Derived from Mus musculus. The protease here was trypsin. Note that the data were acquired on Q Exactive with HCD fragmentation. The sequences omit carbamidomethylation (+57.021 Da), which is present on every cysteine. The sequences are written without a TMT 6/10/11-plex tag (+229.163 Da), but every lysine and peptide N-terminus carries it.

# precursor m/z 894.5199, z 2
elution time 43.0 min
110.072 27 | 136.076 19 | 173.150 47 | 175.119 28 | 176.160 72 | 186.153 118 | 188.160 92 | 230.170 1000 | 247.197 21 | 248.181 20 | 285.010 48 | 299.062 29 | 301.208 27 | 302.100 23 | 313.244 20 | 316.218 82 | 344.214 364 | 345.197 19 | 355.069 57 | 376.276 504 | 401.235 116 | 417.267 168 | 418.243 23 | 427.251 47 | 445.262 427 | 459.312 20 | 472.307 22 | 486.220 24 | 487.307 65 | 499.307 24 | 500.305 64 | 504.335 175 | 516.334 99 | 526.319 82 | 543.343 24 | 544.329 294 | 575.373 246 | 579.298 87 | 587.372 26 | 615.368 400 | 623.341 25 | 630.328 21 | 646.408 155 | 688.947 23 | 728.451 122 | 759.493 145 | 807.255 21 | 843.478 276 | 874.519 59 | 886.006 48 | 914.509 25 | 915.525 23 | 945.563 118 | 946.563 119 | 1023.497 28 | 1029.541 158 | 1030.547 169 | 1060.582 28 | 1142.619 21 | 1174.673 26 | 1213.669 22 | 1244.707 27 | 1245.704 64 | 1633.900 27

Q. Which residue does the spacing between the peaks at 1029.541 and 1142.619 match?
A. For a gap of 113.078, the match is leucine or isoleucine (L/I), with residue mass 113.084.

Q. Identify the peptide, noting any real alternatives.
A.
  NTVALDADIAAQK	99%

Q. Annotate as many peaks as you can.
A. 230.170: tag ion, 302.100: internal-DAD, 316.218: a(1), 344.214: b(1), 376.276: y(1), 417.267: a(2), 427.251: b(2)-H2O, 445.262: b(2), 487.307: y(2)-NH3, 504.335: y(2), 516.334: a(3), 526.319: b(3)-H2O, 544.329: b(3), 575.373: y(3), 587.372: a(4), 615.368: b(4), 646.408: y(4), 728.451: b(5), 759.493: y(5), 843.478: b(6), 874.519: y(6), 886.006: p-NH3++, 914.509: b(7), 945.563: y(7), 946.563: y(7) M+1, 1029.541: b(8), 1030.547: b(8) M+1, 1060.582: y(8), 1142.619: b(9), 1213.669: b(10), 1244.707: y(10)

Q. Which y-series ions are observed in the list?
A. y1, y2, y3, y4, y5, y6, y7, y8 and y10.